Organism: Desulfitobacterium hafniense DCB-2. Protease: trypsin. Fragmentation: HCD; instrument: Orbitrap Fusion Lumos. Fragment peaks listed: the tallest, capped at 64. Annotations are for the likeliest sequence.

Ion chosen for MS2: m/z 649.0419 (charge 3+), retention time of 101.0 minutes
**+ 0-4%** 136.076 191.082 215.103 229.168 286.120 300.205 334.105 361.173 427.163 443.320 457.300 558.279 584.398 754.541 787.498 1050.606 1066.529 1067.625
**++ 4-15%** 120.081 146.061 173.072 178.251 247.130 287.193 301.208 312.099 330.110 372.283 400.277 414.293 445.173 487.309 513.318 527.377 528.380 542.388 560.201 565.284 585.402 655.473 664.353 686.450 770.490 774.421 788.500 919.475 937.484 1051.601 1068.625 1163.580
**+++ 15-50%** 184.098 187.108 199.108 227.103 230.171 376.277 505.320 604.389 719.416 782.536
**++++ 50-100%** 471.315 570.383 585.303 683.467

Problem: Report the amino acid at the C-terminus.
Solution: That is lysine (K).

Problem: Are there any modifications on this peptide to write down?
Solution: Yes. On the peptide: a TMT 6/10/11-plex tag on the N-terminus, dioxidation on W9 and a TMT 6/10/11-plex tag on K13.

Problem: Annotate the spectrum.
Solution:
376.28 y(1)
505.32 y(2)
604.39 y(3)
719.42 y(4)
937.48 y(5)
1066.53 y(6)
1163.58 y(7)
287.19 b(1)
400.28 b(2)
471.32 b(3)
570.38 b(4)
683.47 b(5)
782.54 b(6)
487.31 y(2)-H2O
919.48 y(5)-H2O
372.28 a(2)
443.32 a(3)
542.39 a(4)
655.47 a(5)
754.54 a(6)
187.11 DV-CO internal
199.11 PE-CO internal
215.10 DV internal
227.10 PE internal
334.11 W(+31.99)D internal
427.16 PEW(+31.99)-H2O internal
445.17 PEW(+31.99) internal
560.20 PEW(+31.99)D internal
230.17 whole tag

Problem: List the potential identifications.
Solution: (+229.16)-GIAVIVPEW(+31.99)DVEK(+229.16)
Match confidence: probable, 90%

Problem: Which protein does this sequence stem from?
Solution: Pyruvate:ferredoxin oxidoreductase (Dhaf_0054, B8FY18), residues 678 to 690.

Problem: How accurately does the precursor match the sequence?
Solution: With a calculated m/z of 649.0397, the error comes to +3.3 ppm.

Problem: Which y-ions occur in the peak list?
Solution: y1, y2, y3, y4, y5, y6 and y7.